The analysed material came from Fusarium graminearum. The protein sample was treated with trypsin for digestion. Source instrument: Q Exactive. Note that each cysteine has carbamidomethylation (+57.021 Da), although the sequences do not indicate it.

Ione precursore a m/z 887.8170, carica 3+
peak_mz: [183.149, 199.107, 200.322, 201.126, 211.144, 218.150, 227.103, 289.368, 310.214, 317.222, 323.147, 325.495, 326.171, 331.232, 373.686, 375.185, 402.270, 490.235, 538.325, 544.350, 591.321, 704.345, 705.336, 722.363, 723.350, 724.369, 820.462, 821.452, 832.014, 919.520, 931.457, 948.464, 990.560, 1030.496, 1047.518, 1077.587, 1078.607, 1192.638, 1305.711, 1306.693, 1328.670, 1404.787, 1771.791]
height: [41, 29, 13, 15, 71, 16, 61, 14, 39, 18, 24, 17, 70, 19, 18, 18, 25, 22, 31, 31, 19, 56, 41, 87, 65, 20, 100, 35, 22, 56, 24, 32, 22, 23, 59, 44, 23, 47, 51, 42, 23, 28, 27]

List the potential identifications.
- GHQVNSVPEVPLVIDSAVFEAAAIAK - 99%

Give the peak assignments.
820.462	y8
722.363	b7
211.144	PL internal
326.171	VPE internal
227.103	PE internal
1047.518	b10
919.520	y9
704.345	b7-H2O
1305.711	y13
1192.638	y12
1077.587	y11
183.149	PL-CO internal
705.336	b7-NH3
310.214	VPL internal
948.464	b9
538.325	PLVID internal
544.350	y6
199.107	PE-CO internal
1404.787	y14
402.270	y4
323.147	b3
1030.496	b10-NH3
990.560	y10
331.232	y3
218.150	y2
201.126	y2-NH3

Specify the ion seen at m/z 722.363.
m/z 722.363 is assigned as b7, that is, the first 7 residues (GHQVNSV), charge 1+.

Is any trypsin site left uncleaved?
None.

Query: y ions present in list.
y2, y3, y4, y6, y8, y9, y10, y11, y12, y13 and y14.

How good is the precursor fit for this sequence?
Theory gives m/z 887.8131; the error is then +4.4 ppm.